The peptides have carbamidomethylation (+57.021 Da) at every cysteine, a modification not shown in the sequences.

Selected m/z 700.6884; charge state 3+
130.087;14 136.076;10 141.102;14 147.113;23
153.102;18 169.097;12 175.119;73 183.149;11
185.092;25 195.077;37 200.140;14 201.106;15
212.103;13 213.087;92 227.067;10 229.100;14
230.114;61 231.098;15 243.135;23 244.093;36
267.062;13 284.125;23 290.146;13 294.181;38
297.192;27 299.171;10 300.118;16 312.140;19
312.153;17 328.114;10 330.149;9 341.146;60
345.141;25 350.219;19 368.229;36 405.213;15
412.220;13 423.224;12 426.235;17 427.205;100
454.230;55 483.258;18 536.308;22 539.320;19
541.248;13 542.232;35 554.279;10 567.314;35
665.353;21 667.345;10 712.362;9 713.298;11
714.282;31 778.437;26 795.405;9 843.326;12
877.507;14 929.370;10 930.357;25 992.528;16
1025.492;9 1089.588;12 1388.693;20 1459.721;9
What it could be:
#1 TQDPAKAPDSPDVLEIEFK [confident, 99%]
Chemical formula: C93H146N22O33 | Monoisotopic mass: 2099.0423 Da | Precursor error: +0.5 ppm | Backbone bonds with an ion: 14 of 18 | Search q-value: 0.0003 | Order taken from the database: T1-Q2, P4-K6, D9-S10
Assigned peaks:
ion	m/z
y1	147.113
y2	294.181
y3	423.224
y4	536.308
y5	665.353
y6	778.437
y7	877.507
y8	992.528
y9	1089.588
y12	1388.693
y13	1459.721
b2	230.114
b3	345.141
b7	712.362
b8²⁺	405.213
y1-NH3	130.087
b2-H2O	212.103
b2-NH3	213.087
b3-NH3	328.114
DPA internal	284.125
PAK internal	297.192
PDS internal	300.118
PDV internal	312.153
QDP internal	341.146
PAKA internal	368.229
DPAK internal	412.220
PDVLE internal	554.279

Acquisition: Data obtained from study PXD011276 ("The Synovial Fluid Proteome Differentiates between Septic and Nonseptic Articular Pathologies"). Origin (species): Equus caballus. Conditions of this sample: material: synovial fluid; health: healthy; collection: post mortem, abattoir; extract: ProteoMiner low-abundance protein enrichment, on-bead tryptic digest. Peptides were generated by digestion with trypsin. The data come from Q Exactive.